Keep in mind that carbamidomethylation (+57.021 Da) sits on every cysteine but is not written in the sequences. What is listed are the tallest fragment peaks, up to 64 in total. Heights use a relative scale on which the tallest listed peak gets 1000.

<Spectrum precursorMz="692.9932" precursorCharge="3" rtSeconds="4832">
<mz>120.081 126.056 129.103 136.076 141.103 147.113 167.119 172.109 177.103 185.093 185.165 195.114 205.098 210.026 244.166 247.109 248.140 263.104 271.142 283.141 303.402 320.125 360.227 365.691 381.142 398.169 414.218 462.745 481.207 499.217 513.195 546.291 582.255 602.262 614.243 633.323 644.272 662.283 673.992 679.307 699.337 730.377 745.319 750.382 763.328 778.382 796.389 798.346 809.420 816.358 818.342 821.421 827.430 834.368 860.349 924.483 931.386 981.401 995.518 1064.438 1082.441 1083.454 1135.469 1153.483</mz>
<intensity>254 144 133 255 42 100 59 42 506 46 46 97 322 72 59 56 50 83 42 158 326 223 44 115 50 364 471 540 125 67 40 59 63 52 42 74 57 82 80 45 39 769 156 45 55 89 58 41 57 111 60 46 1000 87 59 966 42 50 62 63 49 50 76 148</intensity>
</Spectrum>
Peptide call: GFDPGQDTYTAPPPSGENVK
ID confidence: 0.99
Other contenders: none in contention
Modifications: none | Formula: C91H133N23O33 | Theoretical neutral mass: 2075.9436 Da | Precursor mass error: +6.8 ppm | Bond coverage: 13 of 19 | Source protein: Aconitate hydratase, mitochondrial (mAcon1, Q9VIE8) | Residues: 544-563 | Measured neutral mass: 2075.958 Da | Residues whose order the peaks leave open: G1-F2, P4-Q6, D7-T8, G16-E17, N18-V19
Labelled peaks:
immonium F 120.081
y1-H2O 129.103
immonium Y 136.076
y1 147.113
internal PP-CO 167.119
a2 177.103
internal PS 185.093
internal PP 195.114
b2 205.098
internal FD 263.104
internal PGQ 283.141
b3 320.125
y3 360.227
y7++ 365.691
internal DPGQ 398.169
y8++ 414.218
y9++ 462.745
internal PGQDT 499.217
y5 546.291
internal PPSGEN 582.255
b6 602.262
y6 633.323
internal PGQDTY 662.283
y7 730.377
y8-H2O 809.420
b8 818.342
y8 827.430
y9 924.483
b9 981.401
y10 995.518
b10-H2O 1064.438
b10 1082.441
b10 iso1 1083.454
b11-H2O 1135.469
b11 1153.483

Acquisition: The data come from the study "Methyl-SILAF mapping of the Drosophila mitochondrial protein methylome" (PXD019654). organism=Drosophila melanogaster. The digesting enzyme was trypsin. How were the ions fragmented? By HCD.